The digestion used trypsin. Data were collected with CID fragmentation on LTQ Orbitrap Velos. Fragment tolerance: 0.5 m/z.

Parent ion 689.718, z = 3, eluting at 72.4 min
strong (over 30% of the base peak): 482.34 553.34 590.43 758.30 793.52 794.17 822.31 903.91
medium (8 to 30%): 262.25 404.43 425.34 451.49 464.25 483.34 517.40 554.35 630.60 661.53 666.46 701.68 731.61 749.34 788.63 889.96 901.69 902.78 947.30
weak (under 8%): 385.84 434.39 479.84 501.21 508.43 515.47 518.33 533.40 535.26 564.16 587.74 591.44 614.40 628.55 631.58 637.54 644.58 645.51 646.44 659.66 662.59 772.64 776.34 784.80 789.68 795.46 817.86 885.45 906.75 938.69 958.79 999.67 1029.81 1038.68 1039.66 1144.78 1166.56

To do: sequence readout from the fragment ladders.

Precursor at m/z 689.718 and 3+, hence neutral mass 2066.132 Da.

y series (read from the C-terminus; start 19.018, water plus a proton):
y2 262.25: +243.23 = tentatively D + Q, or E + N, or G + W, or R + S, order unknown
y3 425.34: +163.09 = Y
y4 482.34: +57.00 = G
y5 553.34: +71.00 = A
y6 666.46: +113.12 = L/I
y 1038.68: +372.22 = perhaps W + W
y 1166.56: +127.88 = tentatively Q, or A + G, order unknown
From the final y ion to the whole peptide (MH+): 900.58 = an open gap

The b ladder begins at 1.007 (a proton) and is read from the N-terminus:
b1 404.43: +403.42 = V with the terminal +304.21
b2 517.40: +112.97 = L/I
b3 630.60: +113.20 = L/I
b4 731.61: +101.01 = T
b5 788.63: +57.02 = G
b6 901.69: +113.06 = L/I
b7 958.79: +57.10 = G
b8 1029.81: +71.02 = A
b9 1144.78: +114.97 = D

Given the precursor mass, the b ion at 1144.78 and the y ion at 666.46 break bonds that are 256.91 apart: tentatively A + W, or C(+57.02) + P, or E + Q, or R + T, order unknown

Reading, N- to C-terminus: [iTRAQ8plex]-VLLTGLGAD[256.91]LAGY[243.23] (unresolved stretches are given as masses). Each L may be isoleucine.

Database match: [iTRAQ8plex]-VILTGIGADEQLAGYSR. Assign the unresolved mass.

EQ accounts for the 256.91 gap (calc. 257.101).
SR accounts for the 243.23 gap (calc. 243.133).
Whole peptide: calculated 2066.131 Da, measured 2066.132.

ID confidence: almost certain, 99%
Peaks accounted for: 262.25 y2, 404.43 b1, 425.34 y3, 451.49 b6++, 464.25 y4-H2O, 482.34 y4, 483.34 y4 M+1, 515.47 b8++, 517.40 b2, 518.33 b2 M+1, 535.26 y5-H2O, 553.34 y5, 554.35 y5 M+1, 628.55 b10-H2O++, 630.60 b3, 631.58 b3 M+1, 637.54 b10++, 666.46 y6, 701.68 b11++, 731.61 b4, 758.30 b12++, 788.63 b5, 789.68 b5 M+1, 793.52 b13++, 822.31 b14++, 901.69 b6, 902.78 b6 M+1, 903.91 b15++, 947.30 b16++, 958.79 b7, 1029.81 b8, 1038.68 y9, 1039.66 y9 M+1, 1144.78 b9, 1166.56 y11